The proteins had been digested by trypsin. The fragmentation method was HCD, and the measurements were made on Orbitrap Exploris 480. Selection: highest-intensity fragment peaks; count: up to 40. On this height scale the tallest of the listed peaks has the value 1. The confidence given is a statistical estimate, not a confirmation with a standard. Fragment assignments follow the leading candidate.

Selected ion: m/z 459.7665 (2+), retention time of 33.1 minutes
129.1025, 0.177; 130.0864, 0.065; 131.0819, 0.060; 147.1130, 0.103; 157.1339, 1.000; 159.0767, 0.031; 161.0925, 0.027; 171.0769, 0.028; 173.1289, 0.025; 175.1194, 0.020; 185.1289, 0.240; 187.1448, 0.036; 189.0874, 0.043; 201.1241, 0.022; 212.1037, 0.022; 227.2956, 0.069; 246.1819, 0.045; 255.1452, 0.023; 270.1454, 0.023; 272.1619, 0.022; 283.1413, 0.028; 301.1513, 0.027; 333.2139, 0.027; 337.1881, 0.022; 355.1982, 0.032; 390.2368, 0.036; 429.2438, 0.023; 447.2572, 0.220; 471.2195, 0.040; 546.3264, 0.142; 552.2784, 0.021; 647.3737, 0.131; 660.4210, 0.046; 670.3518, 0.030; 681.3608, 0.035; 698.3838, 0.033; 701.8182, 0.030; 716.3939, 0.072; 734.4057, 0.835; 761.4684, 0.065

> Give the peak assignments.
y(1)-H2O = 129.1025; y(1)-NH3 = 130.0864; y(1) = 147.1130; a(2) = 157.1339; internal-ST-CO = 161.0925; internal-ST-H2O = 171.0769; internal-IS-CO = 173.1289; b(2) = 185.1289; internal-ST = 189.0874; internal-IS = 201.1241; y(2) = 246.1819; b(3) = 272.1619; internal-VGGS = 301.1513; y(3) = 333.2139; b(4)-H2O = 355.1982; y(4) = 390.2368; y(5)-H2O = 429.2438; y(5) = 447.2572; y(6) = 546.3264; y(7) = 647.3737; y(8)-H2O = 716.3939; y(8) = 734.4057

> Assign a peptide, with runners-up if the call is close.
1. AISTVGGSVK | 0.99

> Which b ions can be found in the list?
b2 and b3.

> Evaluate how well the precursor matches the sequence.
The computed m/z is 459.7664; the error is therefore +0.3 ppm.